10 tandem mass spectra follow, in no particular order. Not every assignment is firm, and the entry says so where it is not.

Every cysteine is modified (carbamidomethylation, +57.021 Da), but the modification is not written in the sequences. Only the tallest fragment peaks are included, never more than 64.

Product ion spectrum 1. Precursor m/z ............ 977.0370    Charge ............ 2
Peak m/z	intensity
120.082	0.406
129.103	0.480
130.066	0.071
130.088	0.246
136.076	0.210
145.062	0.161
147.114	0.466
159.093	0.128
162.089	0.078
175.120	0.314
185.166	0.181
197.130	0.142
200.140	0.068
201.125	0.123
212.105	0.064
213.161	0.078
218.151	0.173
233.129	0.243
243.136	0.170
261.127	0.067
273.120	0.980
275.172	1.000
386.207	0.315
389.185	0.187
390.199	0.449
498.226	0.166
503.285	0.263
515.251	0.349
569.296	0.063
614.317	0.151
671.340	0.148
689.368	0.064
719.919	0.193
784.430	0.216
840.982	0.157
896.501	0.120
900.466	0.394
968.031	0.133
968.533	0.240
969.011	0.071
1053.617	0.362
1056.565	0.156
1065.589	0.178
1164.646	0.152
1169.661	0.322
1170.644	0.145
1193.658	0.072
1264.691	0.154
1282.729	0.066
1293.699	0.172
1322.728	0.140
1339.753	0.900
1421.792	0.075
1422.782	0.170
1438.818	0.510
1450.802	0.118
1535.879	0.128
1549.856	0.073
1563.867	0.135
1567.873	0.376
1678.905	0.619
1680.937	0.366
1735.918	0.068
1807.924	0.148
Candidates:
  SGQLEVGILRPNWLDGAK | 0.99
Theoretical neutral mass: 1952.0480 Da; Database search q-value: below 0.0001; Neutral mass: 1952.059 Da; Order not fixed by the main ion series: S1-G2, P11-N12
Labelled peaks: y3 = 275.172; b3 = 273.120; y12 = 1339.753; b15 = 1678.905; y13 = 1438.818; y1-18 = 129.103; y1 = 147.114; y4 = 390.199; y8 = 900.466; y14 = 1567.873; y15 = 1680.937; b10 = 1053.617; b5 = 515.251; y10 = 1169.661; b4 = 386.207; y5 = 503.285; y1-17 = 130.088; precursor-17^2 = 968.533; b8 = 784.430; y13^2 = 719.919; y2 = 218.151; LE internal = 243.136; b5-17 = 498.226; b2 = 145.062; y15^2 = 840.982; y9 = 1056.565; b12 = 1264.691; b6 = 614.317; b7 = 671.340; y12-17 = 1322.728; b14 = 1563.867; precursor-18^2 = 968.031; a14 = 1535.879; immonium W = 159.093; y2-17 = 201.125; y16-17^2 = 896.501; b13 = 1450.802; y13-17 = 1421.792; y14-18 = 1549.856; b16 = 1735.918; y2-18 = 200.140; y11 = 1282.729; y6 = 689.368; PN internal = 212.105

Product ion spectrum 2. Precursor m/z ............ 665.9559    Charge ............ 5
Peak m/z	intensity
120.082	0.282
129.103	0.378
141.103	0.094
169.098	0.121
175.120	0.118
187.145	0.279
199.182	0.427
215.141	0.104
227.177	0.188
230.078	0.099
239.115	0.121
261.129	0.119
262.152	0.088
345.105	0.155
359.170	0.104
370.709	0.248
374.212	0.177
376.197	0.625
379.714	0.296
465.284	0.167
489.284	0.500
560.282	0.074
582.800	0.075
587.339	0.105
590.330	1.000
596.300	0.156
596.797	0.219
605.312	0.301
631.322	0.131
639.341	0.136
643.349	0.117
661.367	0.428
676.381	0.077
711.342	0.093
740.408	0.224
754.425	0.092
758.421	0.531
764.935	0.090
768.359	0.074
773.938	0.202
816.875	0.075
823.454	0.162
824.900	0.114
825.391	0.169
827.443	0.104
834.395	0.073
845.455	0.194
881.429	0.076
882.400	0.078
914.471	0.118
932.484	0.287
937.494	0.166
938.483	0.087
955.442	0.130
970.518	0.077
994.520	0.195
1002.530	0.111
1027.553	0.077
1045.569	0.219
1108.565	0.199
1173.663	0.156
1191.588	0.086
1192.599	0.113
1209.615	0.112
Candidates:
  IITHPNFNGNTLDNDIM[Oxidation]LIKLSSPATLNSR | 0.99
Theoretical neutral mass: 3324.7136 Da; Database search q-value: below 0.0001; Source protein: Trypsin (P00761); Neutral mass: 3324.743 Da; Order not fixed by the main ion series: T3-H4, P5-N6, D13-I16, M17-I19
Labelled peaks: y5 = 590.330; y3 = 376.197; y7 = 758.421; y4 = 489.284; y6 = 661.367; a2 = 199.182; b11^2 = 605.312; y7^2 = 379.714; y9 = 932.484; immonium F = 120.082; IT-28 internal = 187.145; y7-18^2 = 370.709; y7-18 = 740.408; y10 = 1045.569; b11-17^2 = 596.797; y14^2 = 773.938; b10 = 1108.565; b9 = 994.520; y8 = 845.455; b2 = 227.177; IM[Oxidation]L internal = 374.212; b15-17^2 = 825.391; b4 = 465.284; b8 = 937.494; b7 = 823.454; b11-18^2 = 596.300; y11 = 1173.663; DND internal = 345.105; b17-17^2 = 955.442; TH internal = 239.115; PA internal = 169.098; IM[Oxidation] internal = 261.129; y1 = 175.120; y9-18 = 914.471; y6-18 = 643.349; b15-18^2 = 824.900; b11-17 = 1192.599; b11 = 1209.615; y18^2 = 1002.530; y11^2 = 587.339; y8-18 = 827.443; IT internal = 215.141; y3-17 = 359.170; DN internal = 230.078; PA-28 internal = 141.103; y14-18^2 = 764.935; y2 = 262.152; b11-18 = 1191.588; b6 = 676.381; y10-18 = 1027.553; b16-18^2 = 881.429

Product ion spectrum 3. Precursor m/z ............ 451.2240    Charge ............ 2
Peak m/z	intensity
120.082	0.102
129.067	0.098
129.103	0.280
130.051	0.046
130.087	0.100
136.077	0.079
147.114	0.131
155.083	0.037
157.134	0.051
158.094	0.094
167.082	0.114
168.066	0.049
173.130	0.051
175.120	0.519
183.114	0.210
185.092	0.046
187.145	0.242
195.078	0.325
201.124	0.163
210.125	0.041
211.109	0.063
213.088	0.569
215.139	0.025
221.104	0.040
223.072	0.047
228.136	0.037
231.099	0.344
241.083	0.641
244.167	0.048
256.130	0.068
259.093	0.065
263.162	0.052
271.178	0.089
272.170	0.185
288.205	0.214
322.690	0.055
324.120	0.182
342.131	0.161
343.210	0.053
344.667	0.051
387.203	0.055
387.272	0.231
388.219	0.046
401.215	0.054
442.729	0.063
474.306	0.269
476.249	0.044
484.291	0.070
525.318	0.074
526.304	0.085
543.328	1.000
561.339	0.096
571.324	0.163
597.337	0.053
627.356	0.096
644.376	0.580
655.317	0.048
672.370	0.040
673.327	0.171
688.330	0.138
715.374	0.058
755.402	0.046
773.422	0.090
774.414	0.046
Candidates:
  EVESNAPR | 0.90
Theoretical neutral mass: 900.4301 Da; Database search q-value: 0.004; Neutral mass: 900.433 Da; Order not fixed by the main ion series: E1-V2, E3-N5
Labelled peaks: y1 = 175.120; y2 = 272.170; y6 = 673.327; a2 = 201.124; y1-17 = 158.094; b2-18 = 211.109; y3 = 343.210; y6-18 = 655.317

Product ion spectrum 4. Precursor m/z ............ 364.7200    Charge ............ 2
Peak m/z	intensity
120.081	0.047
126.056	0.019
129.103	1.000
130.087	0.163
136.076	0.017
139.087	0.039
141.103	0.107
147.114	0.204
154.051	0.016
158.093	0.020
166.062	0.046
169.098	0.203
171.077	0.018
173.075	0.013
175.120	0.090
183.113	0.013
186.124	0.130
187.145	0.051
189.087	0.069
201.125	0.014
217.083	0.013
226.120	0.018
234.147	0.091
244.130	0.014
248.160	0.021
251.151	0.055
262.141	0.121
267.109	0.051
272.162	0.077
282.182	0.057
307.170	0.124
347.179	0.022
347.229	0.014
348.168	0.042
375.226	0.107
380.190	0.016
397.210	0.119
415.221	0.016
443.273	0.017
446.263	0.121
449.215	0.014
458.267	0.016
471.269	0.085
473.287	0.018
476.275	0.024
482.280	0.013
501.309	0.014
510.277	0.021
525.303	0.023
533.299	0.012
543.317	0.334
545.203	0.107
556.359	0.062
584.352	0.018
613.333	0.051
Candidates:
  KGPADLK | 0.70
  KGPALDK | 0.20
The order of two neighbouring residues is in doubt.
Neutral mass: 727.425 Da
Labelled peaks for the first candidate: y1-18 = 129.103; y5 = 543.317; y1 = 147.114; b2-17 = 169.098; y1-17 = 130.087; b2 = 186.124; y4 = 446.263; PADL internal = 397.210; y3 = 375.226; y5^2 = 272.162; y5-18 = 525.303; b5-18^2 = 226.120

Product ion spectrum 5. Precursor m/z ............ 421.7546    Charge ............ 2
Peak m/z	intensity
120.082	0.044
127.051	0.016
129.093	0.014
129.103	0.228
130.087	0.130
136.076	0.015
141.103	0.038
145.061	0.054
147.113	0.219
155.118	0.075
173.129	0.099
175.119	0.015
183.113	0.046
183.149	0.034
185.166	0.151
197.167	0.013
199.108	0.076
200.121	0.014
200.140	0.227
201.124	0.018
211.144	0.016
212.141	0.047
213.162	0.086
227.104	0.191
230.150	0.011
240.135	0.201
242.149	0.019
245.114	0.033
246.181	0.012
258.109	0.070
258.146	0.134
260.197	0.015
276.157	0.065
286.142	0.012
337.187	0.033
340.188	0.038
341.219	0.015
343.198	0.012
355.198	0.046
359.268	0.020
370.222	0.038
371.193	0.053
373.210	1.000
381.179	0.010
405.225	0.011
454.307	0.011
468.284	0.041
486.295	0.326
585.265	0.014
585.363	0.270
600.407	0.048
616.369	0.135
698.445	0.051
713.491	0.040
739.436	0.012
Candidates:
  GSIVLPEK | 0.99
Theoretical neutral mass: 841.4909 Da; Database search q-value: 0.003; Neutral mass: 841.495 Da; Order not fixed by the main ion series: G1-S2
Labelled peaks: y3 = 373.210; y4 = 486.295; y5 = 585.363; y1-18 = 129.103; y1 = 147.113; b3-18 = 240.135; PE internal = 227.104; IV-28 internal = 185.166; b3 = 258.146; y1-17 = 130.087; SI-28 internal = 173.129; IV internal = 213.162; PE-28 internal = 199.108; y2 = 276.157; b2 = 145.061; y6 = 698.445; y3-18 = 355.198; SI-18 internal = 183.113; y4-18 = 468.284; LPE internal = 340.188; LP-28 internal = 183.149; SI internal = 201.124; b2-18 = 127.051; LP internal = 211.144; a3 = 230.150

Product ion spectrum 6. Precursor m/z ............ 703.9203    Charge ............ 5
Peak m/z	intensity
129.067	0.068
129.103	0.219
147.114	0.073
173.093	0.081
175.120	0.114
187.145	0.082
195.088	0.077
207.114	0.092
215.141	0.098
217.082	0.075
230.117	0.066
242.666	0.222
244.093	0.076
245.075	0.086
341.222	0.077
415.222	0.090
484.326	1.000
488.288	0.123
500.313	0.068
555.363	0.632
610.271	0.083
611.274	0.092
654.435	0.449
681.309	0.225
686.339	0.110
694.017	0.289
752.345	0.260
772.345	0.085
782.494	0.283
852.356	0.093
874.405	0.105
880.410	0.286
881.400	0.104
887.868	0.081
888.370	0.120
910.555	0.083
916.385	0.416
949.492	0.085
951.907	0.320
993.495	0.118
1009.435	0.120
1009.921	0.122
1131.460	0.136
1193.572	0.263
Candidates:
  ATNEPEHEHRDEEEAGANEDEDTGAQVAPIVR | 0.90
Theoretical neutral mass: 3514.5469 Da; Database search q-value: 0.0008; Source protein: Ran-binding protein 1 homolog a (RANBP1A, Q9LMK7); Neutral mass: 3514.565 Da; Order not fixed by the main ion series: A1-T2, N3-E14, N18-T23, P29-V31
Labelled peaks: y4 = 484.326; y5 = 555.363; y6 = 654.435; b16^2 = 916.385; b17^2 = 951.907; y7 = 782.494; y4^2 = 242.666; b24^3 = 888.370; y1 = 175.120; b14^2 = 852.356; y9 = 910.555; b2 = 173.093; b15^2 = 887.868; NE internal = 244.093; DT internal = 217.082; AG internal = 129.067; TGA internal = 230.117

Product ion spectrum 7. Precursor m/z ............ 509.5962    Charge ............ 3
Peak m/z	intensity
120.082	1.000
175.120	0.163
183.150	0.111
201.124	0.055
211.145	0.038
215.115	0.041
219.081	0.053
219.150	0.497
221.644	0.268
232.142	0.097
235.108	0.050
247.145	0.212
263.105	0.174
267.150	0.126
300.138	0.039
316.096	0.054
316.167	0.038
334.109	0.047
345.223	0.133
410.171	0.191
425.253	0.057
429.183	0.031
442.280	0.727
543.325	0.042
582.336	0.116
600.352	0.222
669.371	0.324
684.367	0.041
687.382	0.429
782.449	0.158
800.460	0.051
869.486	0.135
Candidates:
  VFFDMSLSGTPIGR | 0.99
Theoretical neutral mass: 1525.7599 Da; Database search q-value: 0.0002; Source protein: Peptidyl-prolyl cis-trans isomerase CYP18-4 (CYP18-4, Q42406); Neutral mass: 1525.767 Da; Order not fixed by the main ion series: V1-F2, F3-S6
Labelled peaks: immonium F = 120.082; y4 = 442.280; a2 = 219.150; y7 = 687.382; y7-18 = 669.371; y4^2 = 221.644; y6 = 600.352; b2 = 247.145; FFD internal = 410.171; FD internal = 263.105; y1 = 175.120; y8-18 = 782.449; y9-18 = 869.486; y3 = 345.223; y6-18 = 582.336; PI-28 internal = 183.150; y2 = 232.142; y4-17 = 425.253; SL internal = 201.124; DMS-18 internal = 316.096; MS internal = 219.081; y8 = 800.460; FD-28 internal = 235.108; DMS internal = 334.109; y5 = 543.325; y2-17 = 215.115; PI internal = 211.145

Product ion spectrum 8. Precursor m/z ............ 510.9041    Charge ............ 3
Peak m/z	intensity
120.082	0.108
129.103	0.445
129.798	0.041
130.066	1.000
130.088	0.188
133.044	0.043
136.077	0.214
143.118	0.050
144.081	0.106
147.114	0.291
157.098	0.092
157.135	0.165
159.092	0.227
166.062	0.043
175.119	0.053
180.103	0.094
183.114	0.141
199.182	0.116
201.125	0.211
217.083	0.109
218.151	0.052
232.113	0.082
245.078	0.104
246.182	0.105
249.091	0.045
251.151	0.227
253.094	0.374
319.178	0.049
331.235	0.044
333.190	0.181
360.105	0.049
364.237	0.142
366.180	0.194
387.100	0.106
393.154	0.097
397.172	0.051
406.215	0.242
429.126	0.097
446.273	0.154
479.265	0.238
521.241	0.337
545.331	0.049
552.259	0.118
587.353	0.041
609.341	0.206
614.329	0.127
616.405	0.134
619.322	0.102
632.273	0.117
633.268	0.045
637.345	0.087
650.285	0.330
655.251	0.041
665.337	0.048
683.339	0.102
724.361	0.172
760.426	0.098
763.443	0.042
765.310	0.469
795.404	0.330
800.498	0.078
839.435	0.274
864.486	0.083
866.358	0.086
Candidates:
  ILHDWTDEDCVK | 0.99
Theoretical neutral mass: 1529.6820 Da; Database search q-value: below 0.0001; Neutral mass: 1529.690 Da; Order not fixed by the main ion series: I1-H3
Labelled peaks: y6 = 765.310; y1-18 = 129.103; y4 = 521.241; y5 = 650.285; y1 = 147.114; y3 = 406.215; b4 = 479.265; immonium W = 159.092; LHD internal = 366.180; y1-17 = 130.088; b3 = 364.237; LHDW internal = 552.259; y5-18 = 632.273; a2 = 199.182; y2 = 246.182; a5 = 637.345; y7 = 866.358; DED internal = 360.105; b5 = 665.337; immonium C(cam) = 133.044

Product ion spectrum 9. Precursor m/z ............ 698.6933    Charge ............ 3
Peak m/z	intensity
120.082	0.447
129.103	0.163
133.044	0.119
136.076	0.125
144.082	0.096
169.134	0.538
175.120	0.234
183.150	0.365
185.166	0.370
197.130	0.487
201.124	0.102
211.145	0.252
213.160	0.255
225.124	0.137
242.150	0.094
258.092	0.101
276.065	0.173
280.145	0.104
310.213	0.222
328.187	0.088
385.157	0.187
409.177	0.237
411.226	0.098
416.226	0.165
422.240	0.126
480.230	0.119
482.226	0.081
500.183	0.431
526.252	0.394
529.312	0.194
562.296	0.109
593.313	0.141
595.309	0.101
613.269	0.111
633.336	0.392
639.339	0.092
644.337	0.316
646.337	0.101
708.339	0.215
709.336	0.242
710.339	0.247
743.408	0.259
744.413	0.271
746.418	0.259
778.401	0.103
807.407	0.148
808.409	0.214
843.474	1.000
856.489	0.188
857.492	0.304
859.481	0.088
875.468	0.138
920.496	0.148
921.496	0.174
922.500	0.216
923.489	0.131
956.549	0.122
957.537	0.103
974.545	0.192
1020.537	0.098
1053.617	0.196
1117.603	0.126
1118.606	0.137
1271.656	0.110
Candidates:
  [Gln->pyro-Glu]-QLCDLPLAEDIPIASNSVR | 0.99
Theoretical neutral mass: 2093.0463 Da; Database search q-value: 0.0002; Neutral mass: 2093.058 Da; Order not fixed by the main ion series: Q1-L2, P6-L7, A8-D10, S15-V18
Labelled peaks: y8 = 843.474; a2 = 197.130; b4 = 500.183; PLAED internal = 526.252; y6 = 633.336; y7 = 746.418; y1 = 175.120; b3 = 385.157; b2 = 225.124; y8^2 = 422.240; y9 = 956.549; immonium C(cam) = 133.044; b5 = 613.269; y12 = 1271.656; y5 = 562.296; PLAE internal = 411.226; PLAEDI internal = 639.339

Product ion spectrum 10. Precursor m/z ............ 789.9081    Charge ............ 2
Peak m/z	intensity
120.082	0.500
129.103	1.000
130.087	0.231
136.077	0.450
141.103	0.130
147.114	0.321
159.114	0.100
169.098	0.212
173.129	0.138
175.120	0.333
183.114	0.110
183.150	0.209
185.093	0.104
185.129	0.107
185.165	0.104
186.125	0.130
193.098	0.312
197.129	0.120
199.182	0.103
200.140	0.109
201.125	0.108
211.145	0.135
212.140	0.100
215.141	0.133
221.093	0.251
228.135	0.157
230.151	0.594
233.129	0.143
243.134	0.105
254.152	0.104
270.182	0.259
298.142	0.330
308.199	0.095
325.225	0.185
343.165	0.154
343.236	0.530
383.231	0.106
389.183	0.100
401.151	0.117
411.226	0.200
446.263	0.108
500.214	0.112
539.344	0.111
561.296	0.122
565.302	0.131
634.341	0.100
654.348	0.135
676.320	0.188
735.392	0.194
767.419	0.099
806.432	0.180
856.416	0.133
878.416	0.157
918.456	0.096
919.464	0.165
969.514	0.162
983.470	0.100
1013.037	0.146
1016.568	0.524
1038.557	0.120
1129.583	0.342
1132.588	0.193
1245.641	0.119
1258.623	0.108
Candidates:
  GYLNDPLATASTIDK | 0.99
Theoretical neutral mass: 1577.7937 Da; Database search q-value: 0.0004; Neutral mass: 1577.802 Da; Order not fixed by the main ion series: G1-Y2, N4-D5, P6-L7, A10-D14
Labelled peaks: y1-18 = 129.103; y10 = 1016.568; immonium Y = 136.077; y1 = 147.114; a2 = 193.098; b2 = 221.093; y1-17 = 130.087; y7 = 735.392; y8 = 806.432; LND internal = 343.165; y12 = 1245.641; PLAT internal = 383.231; y6 = 634.341

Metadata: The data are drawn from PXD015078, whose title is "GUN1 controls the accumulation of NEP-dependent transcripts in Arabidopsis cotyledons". The material is from Arabidopsis thaliana. Peptides were generated by digestion with trypsin. Instrument: Q Exactive.